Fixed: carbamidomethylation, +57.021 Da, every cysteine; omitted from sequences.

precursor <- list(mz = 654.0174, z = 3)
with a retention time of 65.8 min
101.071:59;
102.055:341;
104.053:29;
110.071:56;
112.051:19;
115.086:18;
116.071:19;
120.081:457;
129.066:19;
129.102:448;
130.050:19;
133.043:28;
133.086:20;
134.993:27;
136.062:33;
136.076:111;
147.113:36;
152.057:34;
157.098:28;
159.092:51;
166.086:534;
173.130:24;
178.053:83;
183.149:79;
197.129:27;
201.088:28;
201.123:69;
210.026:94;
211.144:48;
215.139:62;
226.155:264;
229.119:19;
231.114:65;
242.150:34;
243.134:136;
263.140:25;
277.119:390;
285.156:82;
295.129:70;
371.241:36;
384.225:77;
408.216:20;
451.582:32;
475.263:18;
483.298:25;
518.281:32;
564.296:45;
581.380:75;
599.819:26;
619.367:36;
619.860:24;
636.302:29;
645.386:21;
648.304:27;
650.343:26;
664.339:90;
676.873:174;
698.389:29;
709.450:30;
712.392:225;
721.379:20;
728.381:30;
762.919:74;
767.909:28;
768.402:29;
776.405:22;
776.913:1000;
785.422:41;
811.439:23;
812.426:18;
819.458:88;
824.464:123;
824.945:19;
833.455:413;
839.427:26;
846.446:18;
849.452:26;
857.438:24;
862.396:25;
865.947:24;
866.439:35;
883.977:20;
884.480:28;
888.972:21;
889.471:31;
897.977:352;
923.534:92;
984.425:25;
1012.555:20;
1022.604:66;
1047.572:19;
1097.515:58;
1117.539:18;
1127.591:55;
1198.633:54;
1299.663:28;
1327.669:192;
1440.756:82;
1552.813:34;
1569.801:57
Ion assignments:
- Imm-E, 102.055
- Imm-M, 104.053
- Imm-F, 120.081
- y1, 166.086
- int(VT-28), 173.130
- int(PI-28), 183.149
- int(AE), 201.088
- int(VT), 201.123
- int(PI), 211.144
- int(EL-28), 215.139
- b2, 226.155
- int(EL), 243.134
- y2-18, 277.119
- y2, 295.129
- y3, 408.216
- b12^2, 676.873
- b13^2, 712.392
- b14-18^2, 767.909
- b14-17^2, 768.402
- b14^2, 776.913
- b15-17^2, 824.945
- b15^2, 833.455
- b16-18^2, 888.972
- b16-17^2, 889.471
- b16^2, 897.977
- b14, 1552.813
First choice: PKPINVRVTTMDAELEF
Chance of being right: 0.90
Mods: none | Calculated monoisotopic mass: 1959.0135 Da | Backbone bonds with an ion: 6 of 16 | Measured neutral mass: 1959.030 Da | Cleavage: one end was not made by the enzyme | Order not fixed by the main ion series: P1-K2, P3-D12

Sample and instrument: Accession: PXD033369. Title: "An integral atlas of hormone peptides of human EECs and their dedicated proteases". The sample derives from Homo sapiens. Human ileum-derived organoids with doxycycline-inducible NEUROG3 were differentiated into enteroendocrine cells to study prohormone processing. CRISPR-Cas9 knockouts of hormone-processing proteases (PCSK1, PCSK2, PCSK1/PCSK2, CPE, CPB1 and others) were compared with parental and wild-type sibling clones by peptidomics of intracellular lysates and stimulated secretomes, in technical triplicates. Sample conditions: genotype: PCSK1 and PCSK2 double knockout. Digestion: trypsin. Instrument: Orbitrap Exploris 480.